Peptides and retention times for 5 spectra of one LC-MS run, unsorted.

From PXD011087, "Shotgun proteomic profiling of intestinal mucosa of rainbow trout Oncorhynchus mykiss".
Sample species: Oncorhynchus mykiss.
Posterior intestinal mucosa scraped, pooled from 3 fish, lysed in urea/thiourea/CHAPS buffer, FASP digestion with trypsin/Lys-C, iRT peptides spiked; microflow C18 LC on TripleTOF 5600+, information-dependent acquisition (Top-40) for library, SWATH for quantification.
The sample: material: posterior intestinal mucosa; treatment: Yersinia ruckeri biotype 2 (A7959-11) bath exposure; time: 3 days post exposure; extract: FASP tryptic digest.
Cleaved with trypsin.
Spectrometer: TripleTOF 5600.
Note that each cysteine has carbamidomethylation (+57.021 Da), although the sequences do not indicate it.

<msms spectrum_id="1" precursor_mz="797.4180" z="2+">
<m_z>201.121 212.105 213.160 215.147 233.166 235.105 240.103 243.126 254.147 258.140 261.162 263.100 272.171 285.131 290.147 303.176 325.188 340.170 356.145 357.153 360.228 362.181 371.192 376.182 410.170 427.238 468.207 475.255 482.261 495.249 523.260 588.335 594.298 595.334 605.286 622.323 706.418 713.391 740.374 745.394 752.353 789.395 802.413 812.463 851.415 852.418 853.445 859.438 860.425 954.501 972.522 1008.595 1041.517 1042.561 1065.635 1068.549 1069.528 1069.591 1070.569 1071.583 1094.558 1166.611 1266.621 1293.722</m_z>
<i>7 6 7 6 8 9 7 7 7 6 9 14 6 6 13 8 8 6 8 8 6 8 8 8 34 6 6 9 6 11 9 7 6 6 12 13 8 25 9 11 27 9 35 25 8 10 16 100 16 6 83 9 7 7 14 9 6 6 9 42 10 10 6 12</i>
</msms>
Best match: FDFLVIGGGSGGLAGAR
How sure: 99%
Competing matches: none in contention
Marked peaks:
* 213.160 = int(LV)
* 233.166 = int(FL-CO)
* 235.105 = a2
* 261.162 = int(FL)
* 263.100 = b2
* 303.176 = y3
* 360.228 = int(FLV)
* 410.170 = b3
* 475.255 = int(DFLV)
* 523.260 = b4
* 622.323 = b5
* 745.394 = y9
* 802.413 = y10
* 859.438 = y11
* 954.501 = y12-H2O
* 972.522 = y12
* 1071.583 = y13
tR = 72.8 min

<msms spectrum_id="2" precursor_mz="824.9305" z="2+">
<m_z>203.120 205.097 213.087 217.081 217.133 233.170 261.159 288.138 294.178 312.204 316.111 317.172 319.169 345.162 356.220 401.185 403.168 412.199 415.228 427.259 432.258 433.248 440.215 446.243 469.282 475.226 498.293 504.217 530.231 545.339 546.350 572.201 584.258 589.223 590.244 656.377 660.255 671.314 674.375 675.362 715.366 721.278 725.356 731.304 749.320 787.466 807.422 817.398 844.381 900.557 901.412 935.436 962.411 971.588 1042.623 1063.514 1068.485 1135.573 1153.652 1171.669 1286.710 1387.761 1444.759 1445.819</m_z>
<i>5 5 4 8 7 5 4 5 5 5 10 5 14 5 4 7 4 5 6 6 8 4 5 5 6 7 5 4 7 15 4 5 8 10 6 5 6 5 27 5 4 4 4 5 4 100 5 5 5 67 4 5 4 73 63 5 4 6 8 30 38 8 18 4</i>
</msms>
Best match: GFGTDEAAIIEILGSR
How sure: 99%
Competing matches: none in contention
Marked peaks:
* 205.097 = b2
* 217.081 = int(TD)
* 319.169 = y3
* 345.162 = b4-H2O
* 356.220 = int(IIE)
* 415.228 = y4-NH3
* 432.258 = y4
* 545.339 = y5
* 589.223 = b6-H2O
* 656.377 = y6-H2O
* 660.255 = b7-H2O
* 674.375 = y6
* 731.304 = b8-H2O
* 749.320 = b8
* 787.466 = y7
* 844.381 = b9-H2O
* 900.557 = y8
* 971.588 = y9
* 1042.623 = y10
* 1153.652 = y11-H2O
* 1171.669 = y11
* 1286.710 = y12
* 1387.761 = y13
* 1444.759 = y14
tR = 74.6 min

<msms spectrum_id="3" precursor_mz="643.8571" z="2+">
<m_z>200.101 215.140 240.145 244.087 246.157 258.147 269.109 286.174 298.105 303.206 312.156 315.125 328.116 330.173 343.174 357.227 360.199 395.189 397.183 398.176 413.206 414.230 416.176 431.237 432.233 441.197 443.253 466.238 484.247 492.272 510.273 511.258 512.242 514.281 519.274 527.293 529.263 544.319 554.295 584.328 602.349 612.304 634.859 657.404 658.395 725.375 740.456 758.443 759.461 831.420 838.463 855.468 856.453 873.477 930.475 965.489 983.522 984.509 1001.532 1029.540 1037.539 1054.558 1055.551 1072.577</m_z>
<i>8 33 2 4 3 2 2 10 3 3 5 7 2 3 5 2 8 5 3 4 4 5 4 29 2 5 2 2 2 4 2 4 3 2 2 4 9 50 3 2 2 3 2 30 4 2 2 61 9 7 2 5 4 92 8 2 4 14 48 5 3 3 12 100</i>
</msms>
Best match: TLAQDTILANAR
How sure: 99%
Competing matches: none in contention
Marked peaks:
* 200.101 = int(AQ)
* 215.140 = b2
* 246.157 = y2
* 286.174 = b3
* 343.174 = y3-NH3
* 360.199 = y3
* 414.230 = b4
* 416.176 = int(AQDT)
* 431.237 = y4
* 492.272 = y9-H2O++
* 511.258 = b5-H2O
* 512.242 = b5-NH3
* 527.293 = y5-NH3
* 529.263 = b5
* 544.319 = y5
* 584.328 = y11-H2O++
* 612.304 = b6-H2O
* 634.859 = precursor-H2O++
* 657.404 = y6
* 725.375 = b7-H2O
* 758.443 = y7
* 838.463 = b8-H2O
* 855.468 = y8-H2O
* 856.453 = y8-NH3
* 873.477 = y8
* 983.522 = y9-H2O
* 984.509 = y9-NH3
* 1001.532 = y9
* 1054.558 = y10-H2O
* 1055.551 = y10-NH3
* 1072.577 = y10
tR = 47.3 min

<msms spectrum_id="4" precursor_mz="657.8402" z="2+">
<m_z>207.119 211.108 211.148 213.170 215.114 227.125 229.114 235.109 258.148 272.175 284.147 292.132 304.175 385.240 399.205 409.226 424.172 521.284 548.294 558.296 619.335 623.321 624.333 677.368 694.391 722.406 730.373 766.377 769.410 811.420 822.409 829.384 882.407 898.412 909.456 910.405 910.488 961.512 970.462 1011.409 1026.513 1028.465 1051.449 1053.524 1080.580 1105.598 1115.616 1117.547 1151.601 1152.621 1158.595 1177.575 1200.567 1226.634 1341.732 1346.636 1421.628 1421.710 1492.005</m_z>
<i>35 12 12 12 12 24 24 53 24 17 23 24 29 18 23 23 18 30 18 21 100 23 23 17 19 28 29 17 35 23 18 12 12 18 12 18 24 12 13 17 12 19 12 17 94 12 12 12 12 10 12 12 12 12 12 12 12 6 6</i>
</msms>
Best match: YAGLYQPLFDK
How sure: 95%
Competing matches: none in contention
Marked peaks:
* 235.109 = b2
* 292.132 = b3
* 619.335 = y5
* 730.373 = y6-NH3
* 1053.524 = b9
* 1080.580 = y9
* 1151.601 = y10
tR = 62.3 min

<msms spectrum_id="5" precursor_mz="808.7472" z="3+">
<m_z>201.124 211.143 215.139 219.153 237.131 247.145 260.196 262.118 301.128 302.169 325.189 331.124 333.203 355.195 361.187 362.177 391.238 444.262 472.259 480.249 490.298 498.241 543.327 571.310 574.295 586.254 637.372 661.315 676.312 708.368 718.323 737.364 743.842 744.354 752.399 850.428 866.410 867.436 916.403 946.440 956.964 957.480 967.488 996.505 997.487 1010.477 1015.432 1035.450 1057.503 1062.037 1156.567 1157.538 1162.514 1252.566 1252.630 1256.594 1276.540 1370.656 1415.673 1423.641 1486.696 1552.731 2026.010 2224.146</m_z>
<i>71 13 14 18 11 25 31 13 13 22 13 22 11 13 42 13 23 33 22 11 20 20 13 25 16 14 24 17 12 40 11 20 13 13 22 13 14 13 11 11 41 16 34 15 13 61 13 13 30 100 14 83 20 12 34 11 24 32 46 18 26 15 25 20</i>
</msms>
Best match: SITPLGGFVHYGEVTNDFVMLK
How sure: 99%
Competing matches: none in contention
Marked peaks:
* 201.124 = b2
* 260.196 = y2
* 262.118 = int(GGF)
* 302.169 = b3
* 331.124 = int(TND)
* 361.187 = int(GGFV)
* 391.238 = y3
* 490.298 = y4
* 637.372 = y5
* 752.399 = y6
* 956.964 = y17++
* 967.488 = y8
* 1062.037 = y19++
* 1252.630 = y11
* 1415.673 = y12
* 1552.731 = y13
* 2026.010 = y18
* 2224.146 = y20
tR = 73.5 min